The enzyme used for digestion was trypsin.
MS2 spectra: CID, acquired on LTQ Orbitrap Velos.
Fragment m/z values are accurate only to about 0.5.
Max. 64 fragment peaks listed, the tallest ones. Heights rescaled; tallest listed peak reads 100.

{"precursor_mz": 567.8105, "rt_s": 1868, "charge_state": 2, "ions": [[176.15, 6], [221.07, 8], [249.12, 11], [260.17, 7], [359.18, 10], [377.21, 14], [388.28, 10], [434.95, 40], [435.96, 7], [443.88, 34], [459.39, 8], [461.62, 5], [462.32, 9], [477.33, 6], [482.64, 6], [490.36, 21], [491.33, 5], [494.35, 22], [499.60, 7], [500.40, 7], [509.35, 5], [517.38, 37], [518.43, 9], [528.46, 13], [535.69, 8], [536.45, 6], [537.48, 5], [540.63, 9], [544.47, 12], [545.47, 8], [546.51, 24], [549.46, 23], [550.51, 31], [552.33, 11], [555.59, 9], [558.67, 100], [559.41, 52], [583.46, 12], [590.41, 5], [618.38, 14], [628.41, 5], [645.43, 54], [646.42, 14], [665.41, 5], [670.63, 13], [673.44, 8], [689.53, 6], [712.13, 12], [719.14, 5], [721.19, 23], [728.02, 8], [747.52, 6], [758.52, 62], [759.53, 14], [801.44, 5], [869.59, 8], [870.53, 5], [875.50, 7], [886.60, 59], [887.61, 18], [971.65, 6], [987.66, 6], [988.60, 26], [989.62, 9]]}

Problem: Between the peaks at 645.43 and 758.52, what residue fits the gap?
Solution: The gap is 113.09, which matches leucine or isoleucine (L/I), residue mass 113.08.

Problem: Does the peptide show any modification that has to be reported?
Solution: No modification to report.

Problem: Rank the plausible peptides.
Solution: FTQLQEQLK
Assignment confidence: 0.99

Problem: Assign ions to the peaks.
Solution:
- y2 +LK, 260.17
- y3 +Q, 388.28
- y4 +E, 517.38
- y5 +Q, 645.43
- y6 +L, 758.52
- y7 +Q, 886.60
- y7 2+, 443.88
- y8 +T, 987.66
- y8 2+, 494.35
- b2 +FT, 249.12
- b3 +Q, 377.21
- b4 +L, 490.36
- b5 +Q, 618.38
- b6 +E, 747.52
- b7 +Q, 875.50
- b8 +L, 988.60
- y5-NH3, 628.41
- y7-NH3, 869.59
- y7-H2O 2+, 434.95
- b3-H2O, 359.18
- b8-NH3, 971.65
- a2, 221.07
- a4, 462.32
- a5, 590.41
- parent-H2O 2+, 558.67
- b4 isotope, 491.33
- y4 isotope, 518.43
- y5 isotope, 646.42
- y6 isotope, 759.53
- y7-NH3 isotope, 870.53
- y7 isotope, 887.61
- b8 isotope, 989.62

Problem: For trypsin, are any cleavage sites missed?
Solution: Zero.

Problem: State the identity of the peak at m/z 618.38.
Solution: m/z 618.38 is labelled b5, which refers to the first 5 residues (FTQLQ), charge 1+.

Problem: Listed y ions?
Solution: y2, y3, y4, y5, y6, y7 and y8.